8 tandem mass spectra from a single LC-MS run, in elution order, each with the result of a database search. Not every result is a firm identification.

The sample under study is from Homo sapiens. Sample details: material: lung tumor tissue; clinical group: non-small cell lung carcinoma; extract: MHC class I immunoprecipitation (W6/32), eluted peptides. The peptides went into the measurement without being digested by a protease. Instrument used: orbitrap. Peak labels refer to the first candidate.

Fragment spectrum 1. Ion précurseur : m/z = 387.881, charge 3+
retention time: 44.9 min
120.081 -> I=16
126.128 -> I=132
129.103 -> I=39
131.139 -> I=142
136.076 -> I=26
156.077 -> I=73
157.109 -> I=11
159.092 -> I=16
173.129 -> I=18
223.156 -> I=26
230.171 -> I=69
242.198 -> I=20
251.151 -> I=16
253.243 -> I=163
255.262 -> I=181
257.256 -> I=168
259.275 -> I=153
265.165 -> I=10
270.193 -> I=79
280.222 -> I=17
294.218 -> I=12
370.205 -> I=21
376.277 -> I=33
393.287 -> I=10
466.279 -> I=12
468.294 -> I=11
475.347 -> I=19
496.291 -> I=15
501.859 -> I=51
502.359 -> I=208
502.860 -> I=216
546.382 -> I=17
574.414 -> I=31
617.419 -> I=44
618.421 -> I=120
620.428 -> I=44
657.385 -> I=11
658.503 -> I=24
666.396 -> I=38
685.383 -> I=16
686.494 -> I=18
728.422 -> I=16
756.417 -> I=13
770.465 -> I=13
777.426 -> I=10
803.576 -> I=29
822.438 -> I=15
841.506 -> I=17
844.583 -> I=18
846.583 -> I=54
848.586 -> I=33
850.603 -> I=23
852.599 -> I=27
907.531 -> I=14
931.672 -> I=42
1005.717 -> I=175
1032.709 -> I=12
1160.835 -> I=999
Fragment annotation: 156.077 [y1+] | 251.151 [b2+] | 822.438 [b6+] | 223.156 [a2+] | 159.092 [imm W]
Match: HLWTRQLAH (low)
Neutral mass: 1160.621 Da

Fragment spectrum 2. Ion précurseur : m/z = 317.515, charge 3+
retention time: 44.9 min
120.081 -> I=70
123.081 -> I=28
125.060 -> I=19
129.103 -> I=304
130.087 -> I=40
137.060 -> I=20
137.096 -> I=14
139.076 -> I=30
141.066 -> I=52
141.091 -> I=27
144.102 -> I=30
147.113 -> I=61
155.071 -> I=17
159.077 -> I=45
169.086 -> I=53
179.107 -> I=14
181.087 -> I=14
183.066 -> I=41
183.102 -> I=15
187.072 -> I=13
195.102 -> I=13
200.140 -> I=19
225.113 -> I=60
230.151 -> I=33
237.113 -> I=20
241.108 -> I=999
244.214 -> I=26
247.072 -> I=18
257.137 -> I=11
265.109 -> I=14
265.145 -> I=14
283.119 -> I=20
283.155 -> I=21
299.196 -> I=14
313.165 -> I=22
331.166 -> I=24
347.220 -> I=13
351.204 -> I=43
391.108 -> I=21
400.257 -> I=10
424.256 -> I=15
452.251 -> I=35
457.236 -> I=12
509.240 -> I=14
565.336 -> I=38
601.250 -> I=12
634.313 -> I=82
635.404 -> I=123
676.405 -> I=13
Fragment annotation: 351.204 [y3+] | 452.251 [y4+] | 565.336 [y5+] | 347.220 [y6++] | 187.072 [b2+] | 676.405 [y6-NH3+] | 159.077 [a2+] | 120.081 [imm F]
Match: GEAKLTKGF (high)
Neutral mass: 949.523 Da

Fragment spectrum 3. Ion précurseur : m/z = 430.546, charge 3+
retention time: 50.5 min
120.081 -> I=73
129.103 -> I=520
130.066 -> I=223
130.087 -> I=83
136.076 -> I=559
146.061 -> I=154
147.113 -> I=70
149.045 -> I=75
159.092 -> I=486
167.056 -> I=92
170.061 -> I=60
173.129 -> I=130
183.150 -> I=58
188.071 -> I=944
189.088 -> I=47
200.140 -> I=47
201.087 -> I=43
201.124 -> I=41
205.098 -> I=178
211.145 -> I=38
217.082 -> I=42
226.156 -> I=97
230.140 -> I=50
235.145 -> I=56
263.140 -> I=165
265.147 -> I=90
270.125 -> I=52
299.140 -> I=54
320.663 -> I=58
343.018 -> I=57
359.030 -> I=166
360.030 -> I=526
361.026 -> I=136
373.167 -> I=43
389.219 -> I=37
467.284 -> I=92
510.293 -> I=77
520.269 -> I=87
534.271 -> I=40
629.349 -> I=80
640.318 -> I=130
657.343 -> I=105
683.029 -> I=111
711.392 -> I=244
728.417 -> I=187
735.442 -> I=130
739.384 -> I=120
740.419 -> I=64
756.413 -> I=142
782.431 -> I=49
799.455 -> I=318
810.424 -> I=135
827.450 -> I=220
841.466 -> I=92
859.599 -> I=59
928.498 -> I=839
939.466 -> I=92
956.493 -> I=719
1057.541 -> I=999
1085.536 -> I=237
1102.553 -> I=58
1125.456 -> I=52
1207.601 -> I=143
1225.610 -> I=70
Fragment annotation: 205.098 [y1+] | 217.082 [b2+] | 265.147 [b4++] | 657.343 [b5+] | 756.413 [b6+] | 827.450 [b7+] | 956.493 [b8+] | 1085.536 [b9+] | 640.318 [b5-NH3+] | 320.663 [b5-NH3++] | 739.384 [b6-NH3+] | 810.424 [b7-NH3+] | 939.466 [b8-NH3+] | 534.271 [b9-H2O++] | 189.088 [a2+] | 629.349 [a5+] | 728.417 [a6+] | 799.455 [a7+] | 928.498 [a8+] | 1057.541 [a9+] | 159.092 [imm W]
Match: SERRQVAEEW (very high)
Neutral mass: 1288.616 Da

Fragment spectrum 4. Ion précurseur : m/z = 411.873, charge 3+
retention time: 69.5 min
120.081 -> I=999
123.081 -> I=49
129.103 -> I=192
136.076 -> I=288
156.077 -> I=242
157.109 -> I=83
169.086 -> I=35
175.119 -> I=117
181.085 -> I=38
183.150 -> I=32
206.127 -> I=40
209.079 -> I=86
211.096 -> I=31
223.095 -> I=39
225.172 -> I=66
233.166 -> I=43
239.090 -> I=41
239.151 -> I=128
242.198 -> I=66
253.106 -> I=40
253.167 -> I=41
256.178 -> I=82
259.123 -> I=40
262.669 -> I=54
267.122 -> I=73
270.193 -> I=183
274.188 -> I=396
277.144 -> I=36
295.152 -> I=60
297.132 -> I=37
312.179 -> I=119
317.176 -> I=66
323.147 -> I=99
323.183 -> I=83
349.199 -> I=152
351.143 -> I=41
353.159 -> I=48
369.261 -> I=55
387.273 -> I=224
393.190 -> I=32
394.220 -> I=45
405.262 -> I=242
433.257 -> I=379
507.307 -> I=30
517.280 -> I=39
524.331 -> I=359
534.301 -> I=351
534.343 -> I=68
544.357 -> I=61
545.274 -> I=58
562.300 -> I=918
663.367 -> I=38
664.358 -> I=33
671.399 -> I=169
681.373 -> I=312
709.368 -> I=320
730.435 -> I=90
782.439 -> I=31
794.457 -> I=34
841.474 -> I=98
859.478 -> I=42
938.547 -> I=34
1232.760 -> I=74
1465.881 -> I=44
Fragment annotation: 544.357 [y4+] | 730.435 [y5+] | 859.478 [y6+] | 841.474 [y6-H2O+]
Match: NEMEWQRKL (high)
Neutral mass: 1232.597 Da
Further peaks fit a co-eluting peptide: RLYEFIVRH, 3+, precursor 411.57. Ions: 156.077 [y1+] | 270.193 [b2+] | 312.179 [y2+] | 433.257 [b3+] | 524.331 [y4+] | 562.300 [b4+] | 671.399 [y5+] | 709.368 [b5+]

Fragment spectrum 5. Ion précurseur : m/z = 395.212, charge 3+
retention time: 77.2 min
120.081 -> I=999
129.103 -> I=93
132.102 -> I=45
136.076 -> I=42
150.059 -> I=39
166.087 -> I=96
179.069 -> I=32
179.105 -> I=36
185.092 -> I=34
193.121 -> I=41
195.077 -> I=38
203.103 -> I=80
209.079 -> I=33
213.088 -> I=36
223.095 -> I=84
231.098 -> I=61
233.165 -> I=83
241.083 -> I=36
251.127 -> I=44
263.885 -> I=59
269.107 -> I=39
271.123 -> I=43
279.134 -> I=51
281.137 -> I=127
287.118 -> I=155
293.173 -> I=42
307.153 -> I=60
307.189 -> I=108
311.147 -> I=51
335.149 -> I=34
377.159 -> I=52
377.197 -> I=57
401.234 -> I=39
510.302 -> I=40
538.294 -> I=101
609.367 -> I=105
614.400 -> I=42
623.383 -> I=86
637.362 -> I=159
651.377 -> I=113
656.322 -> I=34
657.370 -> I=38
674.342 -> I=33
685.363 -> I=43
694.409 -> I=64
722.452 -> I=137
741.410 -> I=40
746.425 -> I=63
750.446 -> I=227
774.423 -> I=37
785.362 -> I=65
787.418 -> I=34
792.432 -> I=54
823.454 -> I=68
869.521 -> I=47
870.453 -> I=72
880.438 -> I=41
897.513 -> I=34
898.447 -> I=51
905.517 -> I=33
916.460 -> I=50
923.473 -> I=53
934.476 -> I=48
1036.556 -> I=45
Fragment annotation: 150.059 [y1+] | 287.118 [y2+] | 792.432 [y6+] | 923.473 [y7+] | 1036.556 [y8+] | 685.363 [b5+] | 897.513 [b7+] | 269.107 [y2-H2O+] | 233.165 [a2+] | 657.370 [a5+] | 869.521 [a7+] | 401.234 [internal-LMR] | 538.294 [internal-LMRH] | 120.081 [imm F]
Match: FLMRHLVHM (very high)
Neutral mass: 1182.614 Da

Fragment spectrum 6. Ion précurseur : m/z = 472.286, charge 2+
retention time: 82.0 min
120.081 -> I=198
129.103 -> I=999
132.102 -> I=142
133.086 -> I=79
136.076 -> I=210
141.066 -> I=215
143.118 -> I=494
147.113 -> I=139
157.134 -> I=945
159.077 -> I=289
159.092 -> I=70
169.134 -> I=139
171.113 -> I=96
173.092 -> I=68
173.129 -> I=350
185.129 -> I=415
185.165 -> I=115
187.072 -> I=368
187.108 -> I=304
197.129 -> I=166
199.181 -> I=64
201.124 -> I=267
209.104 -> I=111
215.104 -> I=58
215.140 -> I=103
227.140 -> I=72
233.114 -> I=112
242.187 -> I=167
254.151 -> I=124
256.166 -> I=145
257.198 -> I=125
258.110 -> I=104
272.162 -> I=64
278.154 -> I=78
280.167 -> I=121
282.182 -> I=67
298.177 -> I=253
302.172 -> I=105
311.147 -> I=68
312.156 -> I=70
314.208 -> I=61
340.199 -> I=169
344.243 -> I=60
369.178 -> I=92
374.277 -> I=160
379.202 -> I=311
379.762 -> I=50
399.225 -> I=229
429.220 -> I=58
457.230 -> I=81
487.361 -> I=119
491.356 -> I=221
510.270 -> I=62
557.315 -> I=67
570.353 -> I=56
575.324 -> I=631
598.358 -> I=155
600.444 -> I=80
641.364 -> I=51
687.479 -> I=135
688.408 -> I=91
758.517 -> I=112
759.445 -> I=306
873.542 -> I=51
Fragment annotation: 147.113 [y1+] | 278.154 [y2+] | 379.202 [y3+] | 575.324 [y5+] | 688.408 [y6+] | 759.445 [y7+] | 185.129 [b2+] | 256.166 [b3+] | 129.103 [y1-H2O+] | 557.315 [y5-H2O+] | 157.134 [a2+] | 280.167 [internal-PVT-H2O] | 282.182 [internal-ALP] | 298.177 [internal-PVT] | 429.220 [internal-PVTM]
Match: AIALPVTMK (very high)
Neutral mass: 942.557 Da

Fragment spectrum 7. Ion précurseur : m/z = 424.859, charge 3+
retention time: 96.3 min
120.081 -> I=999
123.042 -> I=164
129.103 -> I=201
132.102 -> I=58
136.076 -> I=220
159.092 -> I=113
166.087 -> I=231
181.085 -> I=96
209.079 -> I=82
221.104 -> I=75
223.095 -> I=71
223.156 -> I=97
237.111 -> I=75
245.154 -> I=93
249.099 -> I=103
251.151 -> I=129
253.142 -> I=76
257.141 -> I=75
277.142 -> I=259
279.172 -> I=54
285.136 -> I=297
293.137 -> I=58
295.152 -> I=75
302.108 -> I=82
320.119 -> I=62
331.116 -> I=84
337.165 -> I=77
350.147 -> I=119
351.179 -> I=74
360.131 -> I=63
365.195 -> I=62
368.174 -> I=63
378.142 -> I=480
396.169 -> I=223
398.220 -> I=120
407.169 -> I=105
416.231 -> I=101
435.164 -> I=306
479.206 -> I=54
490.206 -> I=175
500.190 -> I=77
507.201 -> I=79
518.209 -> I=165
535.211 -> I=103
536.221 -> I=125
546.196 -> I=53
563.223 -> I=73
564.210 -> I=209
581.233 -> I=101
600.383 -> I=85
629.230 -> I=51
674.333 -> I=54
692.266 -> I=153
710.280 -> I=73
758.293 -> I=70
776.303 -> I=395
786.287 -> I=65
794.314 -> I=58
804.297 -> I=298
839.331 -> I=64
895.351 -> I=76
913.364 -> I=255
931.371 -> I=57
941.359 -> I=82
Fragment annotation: 166.087 [y1+] | 279.172 [y2+] | 416.231 [y3+] | 710.280 [b6+] | 398.220 [y3-H2O+] | 674.333 [y5-NH3+] | 378.142 [b3-H2O+] | 435.164 [b4-H2O+] | 564.210 [b5-H2O+] | 692.266 [b6-H2O+] | 839.331 [b7-H2O+] | 120.081 [imm F]
Match: EEHGEQFHLF (high)
Neutral mass: 1271.555 Da

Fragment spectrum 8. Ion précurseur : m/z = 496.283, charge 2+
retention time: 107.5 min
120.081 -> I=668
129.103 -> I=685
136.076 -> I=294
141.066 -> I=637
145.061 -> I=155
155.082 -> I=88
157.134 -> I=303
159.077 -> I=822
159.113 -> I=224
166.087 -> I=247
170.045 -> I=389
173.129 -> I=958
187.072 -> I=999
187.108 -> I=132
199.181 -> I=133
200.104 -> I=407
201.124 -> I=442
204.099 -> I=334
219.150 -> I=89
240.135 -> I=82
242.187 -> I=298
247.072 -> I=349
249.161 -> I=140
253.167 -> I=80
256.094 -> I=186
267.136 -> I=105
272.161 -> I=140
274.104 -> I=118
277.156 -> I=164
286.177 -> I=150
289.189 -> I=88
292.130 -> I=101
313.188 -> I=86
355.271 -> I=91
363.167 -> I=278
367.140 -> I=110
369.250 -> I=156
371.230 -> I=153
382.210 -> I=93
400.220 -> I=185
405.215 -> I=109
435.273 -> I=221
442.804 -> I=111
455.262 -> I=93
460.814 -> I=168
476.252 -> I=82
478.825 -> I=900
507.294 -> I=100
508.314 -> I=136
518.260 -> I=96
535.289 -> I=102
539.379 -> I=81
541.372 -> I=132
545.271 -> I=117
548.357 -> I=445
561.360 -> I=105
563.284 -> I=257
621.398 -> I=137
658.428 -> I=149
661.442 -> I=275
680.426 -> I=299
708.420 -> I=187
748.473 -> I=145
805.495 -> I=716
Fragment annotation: 166.087 [y1+] | 435.273 [y3+] | 548.357 [y4+] | 661.442 [y5+] | 748.473 [y6+] | 805.495 [y7+] | 187.072 [b2+] | 159.077 [a2+] | 256.094 [internal-EGS-H2O] | 274.104 [internal-EGS] | 371.230 [internal-GSLI] | 120.081 [imm F]
Match: GEGSLIIRF (very high)
Neutral mass: 990.551 Da